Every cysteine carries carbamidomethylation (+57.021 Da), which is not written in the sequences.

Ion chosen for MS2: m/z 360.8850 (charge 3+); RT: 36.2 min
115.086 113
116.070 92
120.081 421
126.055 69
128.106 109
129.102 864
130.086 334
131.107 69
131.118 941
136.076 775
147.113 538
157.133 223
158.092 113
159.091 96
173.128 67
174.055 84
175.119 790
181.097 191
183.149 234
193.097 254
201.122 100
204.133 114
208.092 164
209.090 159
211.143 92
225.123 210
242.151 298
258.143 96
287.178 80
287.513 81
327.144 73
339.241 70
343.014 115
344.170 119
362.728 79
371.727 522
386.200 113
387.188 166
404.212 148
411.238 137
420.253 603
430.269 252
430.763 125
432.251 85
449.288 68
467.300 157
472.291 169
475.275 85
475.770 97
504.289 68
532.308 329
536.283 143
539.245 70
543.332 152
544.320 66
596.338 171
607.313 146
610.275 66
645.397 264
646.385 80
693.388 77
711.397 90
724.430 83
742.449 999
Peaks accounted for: y6 (742.449); y1-H2O (129.102); y7²⁺ (420.253); y1 (147.113); y6²⁺ (371.727); y1-NH3 (130.086); y4 (532.308); b2 (242.151); y5 (645.397); b2-NH3 (225.123); PLKQE internal (596.338); y3-NH3 (387.188); PLKQ internal (467.300); y3 (404.212); y3-H2O (386.200); y8-NH3²⁺ (475.770); y2-H2O (258.143); y8-H2O²⁺ (475.275); y6-H2O (724.430); y6-H2O²⁺ (362.728); PLK internal (339.241)
Likeliest peptide: LQPPLKQEK
Estimated confidence: almost certain
Mods: none
Formula: C49H85N13O14
Calculated monoisotopic mass: 1079.6339 Da
Cleavages seen: 6 of 8
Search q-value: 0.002
Residues whose order the peaks leave open: L1-Q2, Q7-E8

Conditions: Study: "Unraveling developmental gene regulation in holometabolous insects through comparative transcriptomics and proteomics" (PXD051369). Source organism: Bombyx mori. Recorded for this sample: material: whole animal; time: egg, freshly laid (white); stage: egg. Digestion protease: trypsin. Tandem mass spectra were obtained on Orbitrap Exploris 480 by means of HCD fragmentation.